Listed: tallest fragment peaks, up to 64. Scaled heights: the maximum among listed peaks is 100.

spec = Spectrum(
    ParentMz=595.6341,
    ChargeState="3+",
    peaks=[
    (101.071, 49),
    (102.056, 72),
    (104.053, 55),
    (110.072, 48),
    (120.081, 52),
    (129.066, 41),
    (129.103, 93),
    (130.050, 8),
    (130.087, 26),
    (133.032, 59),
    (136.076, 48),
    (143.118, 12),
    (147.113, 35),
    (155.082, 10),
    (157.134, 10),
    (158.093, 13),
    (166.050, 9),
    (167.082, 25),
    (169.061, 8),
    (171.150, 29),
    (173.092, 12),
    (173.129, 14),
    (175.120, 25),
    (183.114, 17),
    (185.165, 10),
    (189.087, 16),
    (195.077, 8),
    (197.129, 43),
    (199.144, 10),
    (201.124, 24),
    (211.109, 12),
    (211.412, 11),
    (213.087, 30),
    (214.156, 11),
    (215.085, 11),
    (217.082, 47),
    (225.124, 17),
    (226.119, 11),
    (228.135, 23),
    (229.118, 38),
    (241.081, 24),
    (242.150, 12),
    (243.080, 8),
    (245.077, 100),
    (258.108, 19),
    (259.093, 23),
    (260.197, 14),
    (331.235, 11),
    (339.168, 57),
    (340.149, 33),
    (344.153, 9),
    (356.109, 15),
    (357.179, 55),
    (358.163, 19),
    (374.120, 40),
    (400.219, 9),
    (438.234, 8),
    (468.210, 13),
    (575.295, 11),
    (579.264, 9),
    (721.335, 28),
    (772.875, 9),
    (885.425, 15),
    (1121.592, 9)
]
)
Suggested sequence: GAIDDKGPTM(ox)AAFYALK
How sure: very likely
Other candidates: nothing close
Molecular formula: C80H125N19O25S | Mass error: -0.6 ppm | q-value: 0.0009
What each peak is: y1-H2O at 129.103, b4-H2O at 339.168, M immonium at 104.053, b4 at 357.179, F immonium at 120.081, a2 at 101.071, Y immonium at 136.076, b2 at 129.066, y1 at 147.113, y1-NH3 at 130.087, y2 at 260.197, b3 at 242.150, a3 at 214.156, y3 at 331.235

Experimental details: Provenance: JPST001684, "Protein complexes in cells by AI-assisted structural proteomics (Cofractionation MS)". The specimen is from Bacillus subtilis subsp. subtilis str. 168. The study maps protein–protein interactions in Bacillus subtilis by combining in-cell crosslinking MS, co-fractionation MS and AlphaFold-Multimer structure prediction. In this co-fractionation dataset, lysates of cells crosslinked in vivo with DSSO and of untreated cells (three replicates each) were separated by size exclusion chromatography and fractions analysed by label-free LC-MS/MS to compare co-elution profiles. Sample details: strain: 168. Proteolytic enzyme: trypsin. Run on Q Exactive.